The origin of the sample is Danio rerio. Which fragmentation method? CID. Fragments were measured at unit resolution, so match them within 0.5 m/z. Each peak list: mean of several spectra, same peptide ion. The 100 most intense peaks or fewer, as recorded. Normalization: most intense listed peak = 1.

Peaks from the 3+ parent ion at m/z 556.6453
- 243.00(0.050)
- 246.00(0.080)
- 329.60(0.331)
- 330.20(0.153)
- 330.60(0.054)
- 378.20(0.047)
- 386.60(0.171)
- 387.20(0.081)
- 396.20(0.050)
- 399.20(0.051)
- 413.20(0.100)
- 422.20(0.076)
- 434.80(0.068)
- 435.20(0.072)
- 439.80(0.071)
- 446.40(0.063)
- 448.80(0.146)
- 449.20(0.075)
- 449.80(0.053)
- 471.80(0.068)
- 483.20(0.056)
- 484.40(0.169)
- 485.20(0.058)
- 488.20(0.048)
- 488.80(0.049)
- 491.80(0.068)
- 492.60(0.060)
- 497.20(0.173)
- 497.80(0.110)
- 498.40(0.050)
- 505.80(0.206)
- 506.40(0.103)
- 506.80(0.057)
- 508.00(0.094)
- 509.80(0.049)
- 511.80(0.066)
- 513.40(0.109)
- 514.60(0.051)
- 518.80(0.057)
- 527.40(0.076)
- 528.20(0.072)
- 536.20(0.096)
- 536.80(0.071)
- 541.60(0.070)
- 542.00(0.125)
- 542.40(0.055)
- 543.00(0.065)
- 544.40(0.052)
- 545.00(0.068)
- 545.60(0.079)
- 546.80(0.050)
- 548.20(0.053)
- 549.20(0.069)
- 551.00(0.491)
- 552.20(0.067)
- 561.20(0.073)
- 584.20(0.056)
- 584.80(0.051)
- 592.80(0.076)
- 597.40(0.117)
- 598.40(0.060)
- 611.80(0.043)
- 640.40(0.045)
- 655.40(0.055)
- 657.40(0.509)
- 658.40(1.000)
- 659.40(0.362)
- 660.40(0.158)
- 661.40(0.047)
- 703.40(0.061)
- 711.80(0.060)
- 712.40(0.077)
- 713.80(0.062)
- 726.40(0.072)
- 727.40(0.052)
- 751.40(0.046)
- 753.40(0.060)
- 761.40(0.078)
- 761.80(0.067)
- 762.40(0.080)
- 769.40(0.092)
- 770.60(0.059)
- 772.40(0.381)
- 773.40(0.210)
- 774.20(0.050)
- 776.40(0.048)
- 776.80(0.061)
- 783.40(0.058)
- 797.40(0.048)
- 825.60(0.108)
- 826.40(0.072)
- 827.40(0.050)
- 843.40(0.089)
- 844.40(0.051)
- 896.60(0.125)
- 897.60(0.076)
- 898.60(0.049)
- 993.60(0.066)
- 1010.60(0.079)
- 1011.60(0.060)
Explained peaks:
y6 2+ 329.60
y7 2+ 386.60
b7 2+ or y8-H2O 2+ 413.20
y4 446.40
b8 2+ 448.80
y9 2+ 471.80
b4 484.40
b4 isotope 485.20
b9 2+ 505.80
y10 2+ 536.20
precursor-H2O 3+ 551.00
b5 597.40
b5 isotope 598.40
y6-H2O 640.40
y12 2+ 657.40
y6 658.40
y6 isotope 659.40
b6 726.40
y7 772.40
y7 isotope 773.40
b7 825.60
y8 843.40
y8 isotope 844.40
b8 896.60
b8 isotope 897.60
b9 1010.60
b9 isotope 1011.60
Match: IKLEIEVANPDAEVK
Probability correct: 99%
Close rivals: none found
Mods: none; Elemental formula: C74H126N18O25; Calculated monoisotopic mass: 1666.9142 Da; Matched intensity: 51%